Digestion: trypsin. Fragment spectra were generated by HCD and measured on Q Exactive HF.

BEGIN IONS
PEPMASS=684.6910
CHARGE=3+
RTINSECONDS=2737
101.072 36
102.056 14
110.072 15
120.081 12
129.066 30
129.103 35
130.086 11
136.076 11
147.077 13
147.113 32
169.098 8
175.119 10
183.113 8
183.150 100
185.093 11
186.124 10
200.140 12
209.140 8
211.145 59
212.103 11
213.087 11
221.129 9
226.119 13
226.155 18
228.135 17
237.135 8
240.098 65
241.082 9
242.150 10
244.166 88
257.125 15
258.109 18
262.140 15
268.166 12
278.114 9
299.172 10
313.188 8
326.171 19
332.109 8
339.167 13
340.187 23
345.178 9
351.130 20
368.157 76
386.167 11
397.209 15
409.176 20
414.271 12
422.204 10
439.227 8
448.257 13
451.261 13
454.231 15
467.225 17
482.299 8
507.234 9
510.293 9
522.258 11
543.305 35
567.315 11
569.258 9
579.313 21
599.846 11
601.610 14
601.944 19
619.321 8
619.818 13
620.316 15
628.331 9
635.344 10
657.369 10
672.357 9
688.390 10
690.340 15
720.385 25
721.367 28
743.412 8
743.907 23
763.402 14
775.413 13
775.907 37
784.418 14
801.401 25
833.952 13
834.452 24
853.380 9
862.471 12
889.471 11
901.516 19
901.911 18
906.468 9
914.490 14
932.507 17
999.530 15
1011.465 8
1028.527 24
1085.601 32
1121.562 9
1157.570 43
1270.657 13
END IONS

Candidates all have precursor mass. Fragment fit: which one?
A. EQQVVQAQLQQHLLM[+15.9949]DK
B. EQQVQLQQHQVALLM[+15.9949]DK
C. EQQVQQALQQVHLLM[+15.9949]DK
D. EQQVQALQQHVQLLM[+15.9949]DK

It is D, EQQVQALQQHVQLLM[+15.9949]DK. b and y ions matched in the spectrum: 10 for A, 10 for B, 11 for C and 14 for D.

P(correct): 99%
Fragment matches: 147.11 is y1, 262.14 is y2, 409.18 is y3, 522.26 is y4, 635.34 is y5, 763.40 is y6, 862.47 is y7, 999.53 is y8, 628.33 is y10^2, 720.39 is y12^2, 784.42 is y13^2, 833.95 is y14^2, 258.11 is b2, 386.17 is b3, 129.10 is y1-18, 130.09 is y1-17, 345.18 is y3-64, 619.32 is y10-18^2, 619.82 is y10-17^2, 688.39 is y12-64^2, 775.41 is y13-18^2, 775.91 is y13-17^2, 889.47 is y15-17^2, 240.10 is b2-18, 241.08 is b2-17, 368.16 is b3-18, 467.23 is b4-18, 102.06 is a1, 299.17 is int(VQA), 313.19 is int(QAL), 101.07 is immonium Q, 110.07 is immonium H, 620.32 is y10-17^2 M+1, 834.45 is y14^2 M+1
Probable co-eluting peptide: PLENLEEEGLPK (2+, m/z 684.36): 211.15 is b2, 244.17 is y2, 340.19 is b3, 414.27 is y4, 454.23 is b4, 567.32 is b5, 672.36 is y6, 801.40 is y7, 914.49 is y8, 1011.47 is b9, 1028.53 is y9, 1157.57 is y10, 1270.66 is y11